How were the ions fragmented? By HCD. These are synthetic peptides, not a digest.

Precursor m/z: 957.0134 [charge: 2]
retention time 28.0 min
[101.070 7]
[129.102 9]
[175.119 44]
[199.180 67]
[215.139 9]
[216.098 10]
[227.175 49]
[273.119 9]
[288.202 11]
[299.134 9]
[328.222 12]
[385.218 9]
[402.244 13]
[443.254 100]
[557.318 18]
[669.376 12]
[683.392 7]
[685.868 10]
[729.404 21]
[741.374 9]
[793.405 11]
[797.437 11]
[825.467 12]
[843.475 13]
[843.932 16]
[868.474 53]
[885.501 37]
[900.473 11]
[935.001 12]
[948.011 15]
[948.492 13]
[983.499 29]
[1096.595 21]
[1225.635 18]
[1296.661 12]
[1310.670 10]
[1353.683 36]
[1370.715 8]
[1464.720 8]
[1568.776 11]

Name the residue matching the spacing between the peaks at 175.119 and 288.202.
Subtraction gives 113.083, which matches the residue mass of leucine or isoleucine (L/I) (113.084).

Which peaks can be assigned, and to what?
175.119  y1+
288.202  y2+
402.244  y3+
885.501  y7+
557.318  y9++
1370.715  y12+
685.868  y12++
793.405  y14++
843.932  y15++
900.473  y16++
227.175  b2+
328.222  b3+
385.218  y3-NH3+
669.376  y5-NH3+
797.437  y6-NH3+
868.474  y7-NH3+
983.499  y8-NH3+
1096.595  y9-NH3+
1225.635  y10-NH3+
1296.661  y11-NH3+
1353.683  y12-NH3+
741.374  y13-NH3++
1568.776  y14-NH3+
199.180  a2+
948.011  parent-H2O++
948.492  parent-NH3++
215.139  LT internal
216.098  SQ internal
273.119  SQG internal
101.070  imm. Q

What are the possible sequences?
LLTSQGAELDAQQRNLR
Conf.: almost certain

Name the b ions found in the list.
b2 and b3.